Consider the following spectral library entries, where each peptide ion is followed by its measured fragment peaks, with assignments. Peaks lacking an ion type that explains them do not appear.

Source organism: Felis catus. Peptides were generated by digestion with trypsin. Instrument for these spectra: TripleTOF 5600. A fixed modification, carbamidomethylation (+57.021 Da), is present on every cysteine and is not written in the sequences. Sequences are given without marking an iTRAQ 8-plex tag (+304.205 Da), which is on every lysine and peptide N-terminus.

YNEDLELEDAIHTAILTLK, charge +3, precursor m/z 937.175
136.08 | 245 "imm Y"; 305.21 | 420 "cleaved tag"; 358.16 | 274 "internal EDL"; 423.23 | 236 "internal AIHT"; 440.29 | 267 "a1+"; 451.32 | 1000 "y1+"
468.27 | 785 "b1+"; 564.40 | 243 "y2+"; 582.32 | 261 "b2+"; 665.44 | 984 "y3+"; 711.36 | 237 "b3+"; 778.54 | 299 "y4+"
826.38 | 815 "b4+"; 891.61 | 497 "y5+"; 939.46 | 662 "b5+"; 951.46 | 257 "b14-NH3++"; 959.97 | 234 "b14++"; 962.66 | 412 "y6+"
1068.51 | 939 "b6+"; 1181.59 | 282 "b7+"; 1425.68 | 414 "b9+"; 1496.72 | 473 "b10+"; 1847.89 | 310 "b13+"
Chance of being right: 0.99

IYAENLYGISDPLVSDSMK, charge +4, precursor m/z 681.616
136.07 | 728 "imm Y"; 310.21 | 159 "internal PLV"; 390.30 | 139 "a1+"; 418.29 | 1000 "b1+"; 451.32 | 725 "y1+"; 553.36 | 140 "a2+"
581.36 | 816 "b2+"; 651.39 | 122 "y3-H2O+"; 652.39 | 391 "b3+"; 669.40 | 140 "y3+"; 753.45 | 139 "a4+"; 781.44 | 351 "b4+"
784.43 | 148 "y4+"; 871.46 | 140 "y5+"; 895.47 | 893 "b5+"; 970.52 | 170 "y6+"; 1171.63 | 133 "b7+"
Chance of being right: 0.99